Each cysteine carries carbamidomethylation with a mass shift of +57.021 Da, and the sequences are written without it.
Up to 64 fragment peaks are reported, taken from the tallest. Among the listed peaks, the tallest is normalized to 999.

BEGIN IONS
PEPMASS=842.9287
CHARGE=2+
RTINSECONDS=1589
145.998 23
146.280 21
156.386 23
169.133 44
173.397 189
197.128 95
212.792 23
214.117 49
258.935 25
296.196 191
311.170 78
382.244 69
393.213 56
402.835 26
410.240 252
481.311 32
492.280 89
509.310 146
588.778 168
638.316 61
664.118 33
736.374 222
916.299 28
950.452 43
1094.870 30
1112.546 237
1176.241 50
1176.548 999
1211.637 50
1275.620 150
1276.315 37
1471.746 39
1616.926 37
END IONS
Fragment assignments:
| m/z | ion |
|---|---|
| 950.452 | y8 |
| 1176.548 | y10 |
| 588.778 | y10 2+ |
| 1275.620 | y11 |
| 638.316 | y11 2+ |
| 1471.746 | y13 |
| 736.374 | y13 2+ |
| 214.117 | b2 |
| 311.170 | b3 |
| 410.240 | b4 |
| 509.310 | b5 |
| 1112.546 | y10-CH4SO |
| 393.213 | b4-NH3 |
| 492.280 | b5-NH3 |
| 382.244 | a4 |
| 481.311 | a5 |
| 169.133 | internal-PV-CO |
| 197.128 | internal-PV |
| 296.196 | internal-PVV |
Ranking: {"VNPVVPEAM[Oxidation]CQVVAR": "highly likely, 90%"}
Modified residues: oxidation on M9; Formula: C71H121N21O22S2; Mass error: -0.5 ppm; Share of listed intensity explained: 83%; From protein: Fumarate hydratase class II (fumC, A0A0D8FX52); Taxon: Ferrimicrobium acidiphilum; Neutral mass: 1683.843 Da; Order taken from the database: V1-N2, P6-E7, A8-R15

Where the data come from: Source organism: Ferrimicrobium acidiphilum DSM 19497. The study asks which respiratory proteins let the acidophilic actinobacterium Ferrimicrobium acidiphilum oxidise extracellular ferrous iron, combining in situ absorbance kinetics on intact cells with genomic and proteomic analysis. For the proteome, a single cell pellet was digested and fractionated offline into 12 fractions, each analysed by LC-MS/MS. Recorded for this sample: run type: fraction series; strain: DSM 19497; material: cells; fraction: basic reverse phase fraction 10. The digestion used trypsin. The fragmentation method was HCD, and the measurements were made on Orbitrap Fusion.